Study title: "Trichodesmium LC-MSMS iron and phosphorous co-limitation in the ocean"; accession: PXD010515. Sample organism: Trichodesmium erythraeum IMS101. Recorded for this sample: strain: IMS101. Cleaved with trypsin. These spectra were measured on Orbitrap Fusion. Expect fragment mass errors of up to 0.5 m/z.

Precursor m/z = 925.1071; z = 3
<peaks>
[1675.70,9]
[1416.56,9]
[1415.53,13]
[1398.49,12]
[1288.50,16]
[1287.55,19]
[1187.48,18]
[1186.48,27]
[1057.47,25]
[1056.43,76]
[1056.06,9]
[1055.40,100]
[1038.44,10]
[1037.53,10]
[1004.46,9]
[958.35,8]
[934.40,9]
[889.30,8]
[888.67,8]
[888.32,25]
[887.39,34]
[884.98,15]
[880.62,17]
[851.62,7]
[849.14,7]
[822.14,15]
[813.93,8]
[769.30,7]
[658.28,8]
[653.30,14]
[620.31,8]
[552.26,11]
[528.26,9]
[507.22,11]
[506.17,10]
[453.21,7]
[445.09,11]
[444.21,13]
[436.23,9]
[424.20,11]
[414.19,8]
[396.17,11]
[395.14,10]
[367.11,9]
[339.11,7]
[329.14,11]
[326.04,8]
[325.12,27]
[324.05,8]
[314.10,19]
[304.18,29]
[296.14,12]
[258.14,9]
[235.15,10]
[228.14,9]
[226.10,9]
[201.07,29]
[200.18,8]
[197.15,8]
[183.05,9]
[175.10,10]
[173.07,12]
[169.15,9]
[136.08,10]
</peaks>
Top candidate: EALAGPVQVAYC(+57.02)VQTMPAPHFSDER
Probability: 99%
Molecular formula: C121H185N33O38S2
Calculated mass: 2772.3000 Da
Error: -0.2 ppm
Share of listed intensity explained: 50%
Protein's organism: Trichodesmium erythraeum
Neutral mass: 2772.299 Da
Order not fixed by the main ion series: E1-A2, A4-Q8, V9-V13, P19-H20, S22-D23
Fragment ions:
136.08 → imm. Y
173.07 → a2
175.10 → y1
183.05 → b2-18
201.07 → b2
296.14 → b3-18
304.18 → y2
314.10 → b3
367.11 → b4-18
414.19 → a5
424.20 → b5-18
444.21 → y7^2
506.17 → y4
528.26 → y9^2
620.31 → b7-18
653.30 → y5
887.39 → y7
958.35 → y8
1004.46 → y17^2
1037.53 → y9-18
1055.40 → y9
1186.48 → y10
1187.48 → y10 13C
1287.55 → y11
1288.50 → y11 13C
1415.53 → y12
1416.56 → y12 13C